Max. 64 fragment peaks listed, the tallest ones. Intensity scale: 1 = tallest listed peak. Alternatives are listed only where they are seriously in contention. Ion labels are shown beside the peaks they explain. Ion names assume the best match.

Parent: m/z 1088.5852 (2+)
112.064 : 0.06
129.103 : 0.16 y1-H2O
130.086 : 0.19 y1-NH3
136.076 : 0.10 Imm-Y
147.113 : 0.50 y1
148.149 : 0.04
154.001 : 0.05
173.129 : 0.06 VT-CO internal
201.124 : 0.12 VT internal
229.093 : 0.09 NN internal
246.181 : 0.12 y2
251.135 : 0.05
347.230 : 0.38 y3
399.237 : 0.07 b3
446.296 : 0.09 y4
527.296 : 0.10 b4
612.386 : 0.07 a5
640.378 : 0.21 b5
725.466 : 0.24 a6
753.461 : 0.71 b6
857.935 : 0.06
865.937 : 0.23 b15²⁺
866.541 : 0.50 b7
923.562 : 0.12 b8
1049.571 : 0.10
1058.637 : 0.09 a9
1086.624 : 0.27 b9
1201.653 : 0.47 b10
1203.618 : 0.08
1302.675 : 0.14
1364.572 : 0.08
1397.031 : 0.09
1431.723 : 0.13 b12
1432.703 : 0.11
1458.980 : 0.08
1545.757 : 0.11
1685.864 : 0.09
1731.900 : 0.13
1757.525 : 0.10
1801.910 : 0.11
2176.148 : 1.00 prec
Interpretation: RIEQIILGYDTENNAVTVK
Certainty: 0.99
Mods: none
Molecular formula: C95H158N26O32
Precursor mass error: +1.1 ppm
Intensity explained: 80%
Bond coverage: 13 of 18
Order not fixed by the main ion series: R1-E3, T11-E12, N13-A15

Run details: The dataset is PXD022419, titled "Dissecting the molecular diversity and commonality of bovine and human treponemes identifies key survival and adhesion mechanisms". Experimental condition: organism: Treponema pedis; material: cell pellet. Peptides were generated by digestion with trypsin. Instrument: Q Exactive.